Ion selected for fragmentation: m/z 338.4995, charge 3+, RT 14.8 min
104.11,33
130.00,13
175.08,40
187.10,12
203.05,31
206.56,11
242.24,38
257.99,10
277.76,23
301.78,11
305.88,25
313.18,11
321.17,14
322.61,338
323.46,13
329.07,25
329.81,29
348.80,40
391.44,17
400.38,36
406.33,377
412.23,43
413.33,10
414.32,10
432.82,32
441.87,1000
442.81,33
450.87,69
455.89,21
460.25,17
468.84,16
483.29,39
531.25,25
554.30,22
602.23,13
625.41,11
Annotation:
175.08	a_2
203.05	b_2
242.24	y_5++
277.76	y_6++
348.80	y_8++
406.33	y_9++
412.23	y_4
413.33	y_4 iso1
432.82	y_10-H2O++
441.87	y_10++
483.29	y_5
531.25	b_6
554.30	y_6
602.23	b_7
Match: MADAAAAAGHK
P(correct): 99%
Modified residues: none
Calculated mass: 1012.4760 Da
Precursor error: +0.6 ppm
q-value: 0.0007
Order not fixed by the main ion series: A8-K11

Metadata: Proteins were subjected to digestion with trypsin. Data were collected with CID fragmentation on LTQ Orbitrap Velos. Fragments were measured at unit resolution, so match them within 0.5 m/z.